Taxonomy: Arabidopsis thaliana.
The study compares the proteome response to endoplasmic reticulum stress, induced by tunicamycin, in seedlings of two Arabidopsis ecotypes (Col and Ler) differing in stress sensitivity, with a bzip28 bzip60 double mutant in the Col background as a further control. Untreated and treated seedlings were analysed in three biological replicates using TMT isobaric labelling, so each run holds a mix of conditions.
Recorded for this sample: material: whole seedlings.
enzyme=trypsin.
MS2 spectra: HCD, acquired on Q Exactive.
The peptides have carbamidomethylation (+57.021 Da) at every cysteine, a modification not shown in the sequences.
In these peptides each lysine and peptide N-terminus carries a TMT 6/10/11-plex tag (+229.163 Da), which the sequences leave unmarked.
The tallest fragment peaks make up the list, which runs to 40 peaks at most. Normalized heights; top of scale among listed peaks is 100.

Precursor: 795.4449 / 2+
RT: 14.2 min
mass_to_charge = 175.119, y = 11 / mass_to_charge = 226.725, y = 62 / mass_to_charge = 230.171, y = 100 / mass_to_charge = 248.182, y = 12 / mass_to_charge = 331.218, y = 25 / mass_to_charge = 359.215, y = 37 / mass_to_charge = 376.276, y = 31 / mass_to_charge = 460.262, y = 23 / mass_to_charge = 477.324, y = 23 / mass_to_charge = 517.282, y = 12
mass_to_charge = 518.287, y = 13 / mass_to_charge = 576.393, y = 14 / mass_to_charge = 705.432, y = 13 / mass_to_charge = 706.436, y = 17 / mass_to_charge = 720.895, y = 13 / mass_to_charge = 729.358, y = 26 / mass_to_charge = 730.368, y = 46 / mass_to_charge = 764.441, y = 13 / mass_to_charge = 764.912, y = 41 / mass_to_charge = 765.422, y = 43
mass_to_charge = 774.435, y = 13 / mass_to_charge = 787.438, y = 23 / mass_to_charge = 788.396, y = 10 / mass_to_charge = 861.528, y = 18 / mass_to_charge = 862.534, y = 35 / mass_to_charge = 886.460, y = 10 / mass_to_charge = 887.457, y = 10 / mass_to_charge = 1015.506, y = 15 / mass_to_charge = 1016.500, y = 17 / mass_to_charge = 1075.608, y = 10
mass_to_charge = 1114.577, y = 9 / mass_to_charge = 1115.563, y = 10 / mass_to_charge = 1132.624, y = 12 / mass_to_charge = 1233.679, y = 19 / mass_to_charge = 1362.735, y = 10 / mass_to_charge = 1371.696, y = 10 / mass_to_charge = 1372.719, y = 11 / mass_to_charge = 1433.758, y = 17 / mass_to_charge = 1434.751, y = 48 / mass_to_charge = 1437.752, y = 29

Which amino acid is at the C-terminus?
Lysine [K].

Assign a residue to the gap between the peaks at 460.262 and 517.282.
Peak-to-peak difference 57.020; matches glycine (G), residue mass 57.021.

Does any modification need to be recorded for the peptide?
No reportable modification.

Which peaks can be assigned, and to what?
| m/z | ion |
|---|---|
| 376.276 | y1 |
| 477.324 | y2 |
| 576.393 | y3 |
| 705.432 | y4 |
| 861.528 | y6 |
| 359.215 | b1 |
| 460.262 | b2 |
| 517.282 | b3 |
| 729.358 | b5 |
| 331.218 | a1 |
| 230.171 | tag ion |

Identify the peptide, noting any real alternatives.
#1 ETGPDGVEVTK [high, 90%]